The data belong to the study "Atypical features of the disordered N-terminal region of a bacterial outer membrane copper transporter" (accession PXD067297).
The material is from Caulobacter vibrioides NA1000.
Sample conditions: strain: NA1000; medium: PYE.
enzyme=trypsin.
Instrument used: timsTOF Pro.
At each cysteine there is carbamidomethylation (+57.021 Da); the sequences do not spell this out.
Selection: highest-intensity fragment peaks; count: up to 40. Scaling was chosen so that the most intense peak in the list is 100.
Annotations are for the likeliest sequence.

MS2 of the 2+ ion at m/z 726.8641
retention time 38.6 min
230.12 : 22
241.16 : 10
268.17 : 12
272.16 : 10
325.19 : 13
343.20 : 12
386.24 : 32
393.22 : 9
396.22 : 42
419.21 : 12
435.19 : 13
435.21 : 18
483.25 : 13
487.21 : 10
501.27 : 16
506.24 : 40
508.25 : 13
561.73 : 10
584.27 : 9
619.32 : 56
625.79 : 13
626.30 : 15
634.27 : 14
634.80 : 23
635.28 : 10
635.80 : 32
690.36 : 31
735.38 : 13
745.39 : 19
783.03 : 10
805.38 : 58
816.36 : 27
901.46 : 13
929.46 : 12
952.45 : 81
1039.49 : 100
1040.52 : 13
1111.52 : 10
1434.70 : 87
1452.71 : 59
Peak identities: 1039.49 -> y9, 952.45 -> y8, 1452.71 -> parent, 805.38 -> y7, 619.32 -> y5, 396.22 -> b5-H2O, 506.24 -> y4, 690.36 -> y6, 634.80 -> y12 2+, 435.21 -> y3, 501.27 -> b6, 325.19 -> b4-H2O, 625.79 -> y12-H2O 2+, 483.25 -> b6-H2O, 268.17 -> b3-H2O, 929.46 -> b10-H2O, 584.27 -> y11 2+
ID: LATGASFDALAMER
Match confidence: 99%
PTMs: none; Chemical formula: C62H101N17O21S; Mass error: +4.0 ppm; Protein: Parvulin-like PPIase (CCNA_03163, A0A0H3CAX1); Location: 173-186; Species: Caulobacter vibrioides; Observed mass: 1451.714 Da